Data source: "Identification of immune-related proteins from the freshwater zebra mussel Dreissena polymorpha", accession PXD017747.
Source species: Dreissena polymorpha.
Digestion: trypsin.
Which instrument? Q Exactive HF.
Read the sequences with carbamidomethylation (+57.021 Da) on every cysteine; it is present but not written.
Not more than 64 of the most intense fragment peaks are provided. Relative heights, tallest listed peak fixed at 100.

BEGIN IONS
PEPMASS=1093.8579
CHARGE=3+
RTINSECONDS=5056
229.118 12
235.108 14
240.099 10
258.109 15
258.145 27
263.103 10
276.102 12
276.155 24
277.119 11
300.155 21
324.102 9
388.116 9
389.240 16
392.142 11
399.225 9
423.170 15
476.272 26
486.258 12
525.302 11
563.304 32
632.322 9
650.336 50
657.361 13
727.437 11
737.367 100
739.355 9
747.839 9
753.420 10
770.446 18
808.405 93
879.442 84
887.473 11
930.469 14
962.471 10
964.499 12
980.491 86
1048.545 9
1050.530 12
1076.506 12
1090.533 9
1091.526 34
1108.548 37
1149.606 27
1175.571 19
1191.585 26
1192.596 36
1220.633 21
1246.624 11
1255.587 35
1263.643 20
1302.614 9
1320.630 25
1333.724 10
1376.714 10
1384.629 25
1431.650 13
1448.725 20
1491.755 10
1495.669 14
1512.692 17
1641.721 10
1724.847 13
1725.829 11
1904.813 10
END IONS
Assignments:
| m/z | ion |
|---|---|
| 229.118 | b2+ |
| 235.108 | int. DF-CO |
| 240.099 | int. EQ-H2O |
| 258.109 | int. EQ |
| 258.145 | y2-H2O+ |
| 263.103 | int. DF |
| 276.102 | int. M[Oxidation]Q |
| 276.155 | y2+ |
| 277.119 | int. FE |
| 300.155 | int. ALD |
| 324.102 | int. CY |
| 389.240 | y3+ |
| 392.142 | int. DFE |
| 399.225 | int. VALD |
| 423.170 | int. CYV |
| 476.272 | y4+ |
| 486.258 | b4+ |
| 563.304 | y5+ |
| 632.322 | b10++ |
| 650.336 | y6+ |
| 657.361 | b5+ |
| 737.367 | y7+ |
| 747.839 | y14-H2O++ |
| 753.420 | b6-NH3+ |
| 770.446 | b6+ |
| 808.405 | y8+ |
| 879.442 | y9+ |
| 930.469 | b7+ |
| 962.471 | y10-H2O+ |
| 980.491 | y10+ |
| 1076.506 | b8-NH3+ |
| 1090.533 | y11-H2O+ |
| 1091.526 | y11-NH3+ |
| 1108.548 | y11+ |
| 1175.571 | b9-NH3+ |
| 1191.585 | y12-CH4SO+ |
| 1192.596 | b9+ |
| 1246.624 | b10-NH3+ |
| 1255.587 | y12+ |
| 1263.643 | b10+ |
| 1320.630 | y13-CH4SO+ |
| 1376.714 | b11+ |
| 1384.629 | y13+ |
| 1491.755 | b12+ |
| 1495.669 | y14-NH3+ |
| 1512.692 | y14+ |
| 1641.721 | y15+ |
Top candidate: DIKEK[Carbamyl]LCYVALDFEQEM[Oxidation]QTAASSSSLEK, strong; alternatively DIK[Carbamyl]EKLCYVALDFEQEM[Oxidation]QTAASSSSLEK, very weak
Too few site-determining ions to place the modification firmly.
Modified residues: carbamylation on K5 and oxidation on M17
Calculated monoisotopic mass: 3278.5323 Da
Explained intensity: 84%
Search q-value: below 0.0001
Order not shown by the fragments: D1-I2, K3-E4, Y8-V9, E27-K28